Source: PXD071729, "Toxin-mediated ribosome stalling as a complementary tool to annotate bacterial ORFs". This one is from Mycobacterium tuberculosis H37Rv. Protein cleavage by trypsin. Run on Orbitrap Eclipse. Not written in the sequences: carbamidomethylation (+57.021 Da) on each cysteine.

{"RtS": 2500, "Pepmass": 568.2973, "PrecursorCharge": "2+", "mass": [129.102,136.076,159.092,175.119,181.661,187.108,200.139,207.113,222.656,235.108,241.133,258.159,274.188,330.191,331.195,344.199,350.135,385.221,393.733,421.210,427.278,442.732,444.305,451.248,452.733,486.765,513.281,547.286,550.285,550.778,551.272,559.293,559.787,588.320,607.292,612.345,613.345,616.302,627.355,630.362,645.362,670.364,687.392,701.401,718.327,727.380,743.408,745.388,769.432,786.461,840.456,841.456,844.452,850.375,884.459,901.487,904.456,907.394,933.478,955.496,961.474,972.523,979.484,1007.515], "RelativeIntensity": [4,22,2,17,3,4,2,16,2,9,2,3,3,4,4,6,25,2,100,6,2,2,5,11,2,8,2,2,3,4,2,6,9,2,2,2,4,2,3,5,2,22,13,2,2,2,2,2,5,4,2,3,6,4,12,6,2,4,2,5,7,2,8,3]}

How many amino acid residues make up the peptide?
Length: 10 residues.

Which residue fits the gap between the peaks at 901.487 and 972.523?
Difference 71.036, in line with alanine (A) (residue mass 71.037).

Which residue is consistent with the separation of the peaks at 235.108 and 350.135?
They sit 115.027 apart, and that matches aspartate (D) (residue mass 115.027).

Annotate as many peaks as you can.
y1 at 175.119, y3 at 444.305, y6 at 687.392, y6^2 at 344.199, y7 at 786.461, y7^2 at 393.733, y8 at 901.487, y8^2 at 451.248, y9 at 972.523, y9^2 at 486.765, b2 at 235.108, b3 at 350.135, b9 at 961.474, y3-NH3 at 427.278, y5-NH3 at 613.345, y6-NH3 at 670.364, y7-NH3 at 769.432, y7-NH3^2 at 385.221, y8-NH3 at 884.459, y8-NH3^2 at 442.732, y9-NH3 at 955.496, a2 at 207.113, a9 at 933.478, p-H2O^2 at 559.293, p-NH3^2 at 559.787, imm. Y at 136.076

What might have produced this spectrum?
{"YADVGGELRR": "99%"}

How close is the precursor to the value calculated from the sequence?
By calculation the m/z is 568.2964, which means an error of +1.7 ppm.

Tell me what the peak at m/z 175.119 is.
At m/z 175.119: y1, corresponding to the last residue (R), charge 1+.